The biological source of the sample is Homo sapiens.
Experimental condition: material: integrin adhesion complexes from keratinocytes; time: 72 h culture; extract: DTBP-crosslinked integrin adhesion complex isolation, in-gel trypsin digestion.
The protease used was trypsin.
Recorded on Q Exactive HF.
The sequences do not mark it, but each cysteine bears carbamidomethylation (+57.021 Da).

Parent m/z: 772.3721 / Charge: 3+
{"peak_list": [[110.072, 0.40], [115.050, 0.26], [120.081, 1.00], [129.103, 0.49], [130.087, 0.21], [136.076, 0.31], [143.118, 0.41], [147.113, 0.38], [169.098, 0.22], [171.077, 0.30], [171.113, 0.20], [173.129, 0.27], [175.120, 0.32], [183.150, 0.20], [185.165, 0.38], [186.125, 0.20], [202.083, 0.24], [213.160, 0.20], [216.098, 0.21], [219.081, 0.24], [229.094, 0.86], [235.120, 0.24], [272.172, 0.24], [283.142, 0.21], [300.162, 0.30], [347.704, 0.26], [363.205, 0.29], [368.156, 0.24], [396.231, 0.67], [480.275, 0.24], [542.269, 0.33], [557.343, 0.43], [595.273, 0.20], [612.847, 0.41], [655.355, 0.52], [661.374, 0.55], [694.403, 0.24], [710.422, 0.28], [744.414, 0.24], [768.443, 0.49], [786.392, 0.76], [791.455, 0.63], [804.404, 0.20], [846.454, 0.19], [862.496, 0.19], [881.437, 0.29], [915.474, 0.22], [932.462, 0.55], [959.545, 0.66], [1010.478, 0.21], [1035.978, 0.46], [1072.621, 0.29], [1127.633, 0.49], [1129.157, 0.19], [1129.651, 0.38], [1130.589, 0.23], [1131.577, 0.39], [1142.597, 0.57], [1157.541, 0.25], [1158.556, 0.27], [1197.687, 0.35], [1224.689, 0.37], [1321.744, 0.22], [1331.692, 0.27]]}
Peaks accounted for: immonium F 120.081, b6 655.355, y1-H2O 129.103, b7 768.443, y1 147.113, b5 542.269, y8 881.437, b10 1158.556, y10 1157.541, b8 915.474, y1-NH3 130.087, y9 1010.478, y5 595.273
Assignment: RGEAQLLM(ox)NEFESAKGDFEK (confidence 0.90)
Formula: C99H155N27O35S; Calculated mass: 2314.0900 Da; Backbone bonds with an ion: 9 of 19; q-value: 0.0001; Measured neutral mass: 2314.094 Da